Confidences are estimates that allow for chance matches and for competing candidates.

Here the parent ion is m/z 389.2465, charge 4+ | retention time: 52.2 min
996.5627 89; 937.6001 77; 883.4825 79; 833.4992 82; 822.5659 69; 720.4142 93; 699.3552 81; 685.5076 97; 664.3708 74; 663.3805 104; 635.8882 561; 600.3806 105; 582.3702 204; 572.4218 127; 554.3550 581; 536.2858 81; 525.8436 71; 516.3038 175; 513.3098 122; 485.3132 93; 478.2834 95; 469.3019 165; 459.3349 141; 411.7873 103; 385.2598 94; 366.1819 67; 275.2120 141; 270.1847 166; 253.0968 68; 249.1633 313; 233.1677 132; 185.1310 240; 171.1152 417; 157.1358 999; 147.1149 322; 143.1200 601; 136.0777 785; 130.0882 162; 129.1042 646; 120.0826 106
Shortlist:
1) VALYGIDHLIALKK | secure
Modifications: none | Formula: C74H124N18O18 | Monoisotopic mass: 1552.9341 Da | Precursor mass error: +14.6 ppm | Intensity explained: 74% | Observed mass: 1552.957 Da | Order taken from the database: V1-A2, A11-L12
Fragment matches:
996.5627 89 ?; 937.6001 77 y(8); 883.4825 79 ?; 833.4992 82 ?; 822.5659 69 y(7); 720.4142 93 ?; 699.3552 81 ?; 685.5076 97 y(6); 664.3708 74 ?; 663.3805 104 ?; 635.8882 561 y(11)(2+); 600.3806 105 ?; 582.3702 204 ?; 572.4218 127 y(5); 554.3550 581 y(10)(2+); 536.2858 81 ?; 525.8436 71 y(9)(2+); 516.3038 175 ?; 513.3098 122 ?; 485.3132 93 ?; 478.2834 95 ?; 469.3019 165 y(8)(2+); 459.3349 141 y(4); 411.7873 103 y(7)(2+); 385.2598 94 ?; 366.1819 67 internal IDH; 275.2120 141 y(2); 270.1847 166 ?; 253.0968 68 internal DH; 249.1633 313 ?; 233.1677 132 ?; 185.1310 240 internal AL; 171.1152 417 b(2); 157.1358 999 internal AL-28; 147.1149 322 y(1); 143.1200 601 a(2); 136.0777 785 immonium Y; 130.0882 162 y(1)-17; 129.1042 646 y(1)-18; 120.0826 106 ?

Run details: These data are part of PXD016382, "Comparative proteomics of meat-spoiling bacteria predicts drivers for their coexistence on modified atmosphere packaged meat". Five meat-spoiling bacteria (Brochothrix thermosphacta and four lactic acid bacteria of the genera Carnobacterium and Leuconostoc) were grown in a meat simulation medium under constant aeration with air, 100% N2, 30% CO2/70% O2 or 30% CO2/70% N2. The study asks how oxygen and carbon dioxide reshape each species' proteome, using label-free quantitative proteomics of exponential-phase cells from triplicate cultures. The sample: material: bacterial cells; medium: meat simulation medium; time: exponential growth phase. The proteins were cleaved with trypsin. Instrument: Q Exactive HF-X, HCD.